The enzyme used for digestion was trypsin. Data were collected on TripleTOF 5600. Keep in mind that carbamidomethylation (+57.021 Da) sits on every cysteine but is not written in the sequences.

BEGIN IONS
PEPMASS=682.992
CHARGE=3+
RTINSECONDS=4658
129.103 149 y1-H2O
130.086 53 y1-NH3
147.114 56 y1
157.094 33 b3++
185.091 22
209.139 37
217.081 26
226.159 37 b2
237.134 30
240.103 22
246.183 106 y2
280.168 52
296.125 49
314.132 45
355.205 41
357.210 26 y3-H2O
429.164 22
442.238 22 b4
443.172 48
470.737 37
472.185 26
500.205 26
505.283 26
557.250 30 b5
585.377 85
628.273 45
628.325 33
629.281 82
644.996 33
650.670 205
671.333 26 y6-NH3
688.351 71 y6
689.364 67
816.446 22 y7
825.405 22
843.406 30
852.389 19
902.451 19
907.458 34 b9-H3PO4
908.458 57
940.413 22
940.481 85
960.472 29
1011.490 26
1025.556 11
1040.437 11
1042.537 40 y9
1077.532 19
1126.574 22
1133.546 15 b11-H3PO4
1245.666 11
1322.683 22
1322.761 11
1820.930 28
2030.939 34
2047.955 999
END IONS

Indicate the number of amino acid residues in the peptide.
Length: 18 residues.

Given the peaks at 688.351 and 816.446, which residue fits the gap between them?
Subtraction gives 128.095, which matches the residue mass of lysine (K) (128.095).

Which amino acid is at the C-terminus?
Lysine, K.

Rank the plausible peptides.
KPSEDAPVT(ph)PEKPSEEVK [confident]

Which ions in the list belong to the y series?
y1, y2, y6, y7 and y9.